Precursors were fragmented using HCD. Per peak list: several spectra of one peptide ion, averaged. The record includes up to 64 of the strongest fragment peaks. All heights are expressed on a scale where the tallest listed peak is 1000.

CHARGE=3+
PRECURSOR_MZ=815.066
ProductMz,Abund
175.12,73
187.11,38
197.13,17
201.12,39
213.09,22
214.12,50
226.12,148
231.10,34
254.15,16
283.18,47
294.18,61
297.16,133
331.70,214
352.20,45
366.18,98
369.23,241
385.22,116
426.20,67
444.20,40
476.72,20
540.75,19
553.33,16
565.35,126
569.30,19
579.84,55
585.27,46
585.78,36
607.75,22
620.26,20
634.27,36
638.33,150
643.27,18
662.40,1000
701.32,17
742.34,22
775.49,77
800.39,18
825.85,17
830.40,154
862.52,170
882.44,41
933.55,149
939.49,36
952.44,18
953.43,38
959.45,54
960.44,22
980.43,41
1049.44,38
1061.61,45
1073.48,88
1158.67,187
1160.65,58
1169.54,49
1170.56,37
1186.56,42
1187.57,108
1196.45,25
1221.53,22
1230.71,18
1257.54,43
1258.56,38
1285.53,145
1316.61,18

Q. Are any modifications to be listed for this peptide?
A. Reportable modification: yes; phosphorylation on S6 and oxidation on M10.

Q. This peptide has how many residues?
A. The peptide has 22 residues.

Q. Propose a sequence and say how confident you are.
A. VERPSS[Phospho]PFSM[Oxidation]APQASLPPVPPR (0.95)

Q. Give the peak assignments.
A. 175.12 = y(1), 197.13 = int PV, 201.12 = a(2), 226.12 = int PQ, 283.18 = y(5)²⁺, 294.18 = int PPV, 297.16 = int APQ, 331.70 = y(6)²⁺, 352.20 = y(3)-NH3, 369.23 = y(3), 385.22 = b(3), 565.35 = y(5), 569.30 = b(5), 579.84 = y(11)²⁺, 607.75 = b(10)²⁺, 634.27 = b(11)-H2O²⁺, 638.33 = b(6)-H3PO4, 643.27 = b(11)²⁺, 662.40 = y(6), 775.49 = y(7), 825.85 = b(15)-H2O²⁺, 862.52 = y(8), 882.44 = b(8)-H3PO4, 933.55 = y(9), 952.44 = a(8), 980.43 = b(8), 1049.44 = b(9)-H2O, 1061.61 = y(10), 1158.67 = y(11), 1187.57 = b(11)-H3PO4, 1221.53 = b(11)-CH4SO, 1257.54 = a(11), 1258.56 = a(11) 13C, 1285.53 = b(11)

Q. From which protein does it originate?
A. E3 ubiquitin-protein ligase CBL (Cbl, P22682), residues 476 to 497.

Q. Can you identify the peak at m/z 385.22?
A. The peak at m/z 385.22 is the ion b(3), which here means the first 3 residues (VER), charge 1+.

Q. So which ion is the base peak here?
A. m/z 662.40 corresponds to y(6), i.e. the last 6 residues (PPVPPR), charge 1+.

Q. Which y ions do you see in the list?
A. y1, y3, y5, y6, y7, y8, y9, y10 and y11.